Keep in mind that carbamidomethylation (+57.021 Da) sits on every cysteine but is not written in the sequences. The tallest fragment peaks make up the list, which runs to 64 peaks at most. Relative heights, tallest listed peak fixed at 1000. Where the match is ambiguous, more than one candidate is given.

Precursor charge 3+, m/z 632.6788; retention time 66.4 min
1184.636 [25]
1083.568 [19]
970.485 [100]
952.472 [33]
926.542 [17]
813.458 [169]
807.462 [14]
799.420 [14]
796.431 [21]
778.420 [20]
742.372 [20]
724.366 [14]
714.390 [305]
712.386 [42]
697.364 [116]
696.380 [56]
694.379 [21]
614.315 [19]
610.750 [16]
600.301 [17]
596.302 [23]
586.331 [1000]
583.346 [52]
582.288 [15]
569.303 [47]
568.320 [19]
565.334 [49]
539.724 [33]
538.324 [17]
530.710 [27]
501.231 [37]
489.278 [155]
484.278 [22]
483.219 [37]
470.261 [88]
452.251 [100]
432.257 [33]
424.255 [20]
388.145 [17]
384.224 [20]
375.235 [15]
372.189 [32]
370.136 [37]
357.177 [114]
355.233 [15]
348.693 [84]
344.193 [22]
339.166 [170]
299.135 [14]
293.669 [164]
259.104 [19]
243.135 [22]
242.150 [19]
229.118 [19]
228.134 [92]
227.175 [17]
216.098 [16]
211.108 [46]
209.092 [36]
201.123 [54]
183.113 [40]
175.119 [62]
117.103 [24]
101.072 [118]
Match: QDKDAIAILDGIPSRQR
Chance of being right: 0.85
PTMs: none | Calculated monoisotopic mass: 1895.0225 Da | Mass error: -4.2 ppm | Matched intensity: 7% | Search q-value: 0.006 | From protein: Anaphase-promoting complex subunit 7 (ANAPC7, Q9UJX3) | Taxon: Homo sapiens | Precursor neutral mass: 1895.015 Da
Fragment annotation: 175.119 [y1 +R], 372.189 [b3 +QDK], 742.372 [b7], 1083.568 [b10 +ILD], 724.366 [b7-H2O], 101.072 [a1], 216.098 [a2], 344.193 [a3]

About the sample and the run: Sample species: Homo sapiens. Protein digestion was performed with trypsin. Mass spectrometer used: Q Exactive.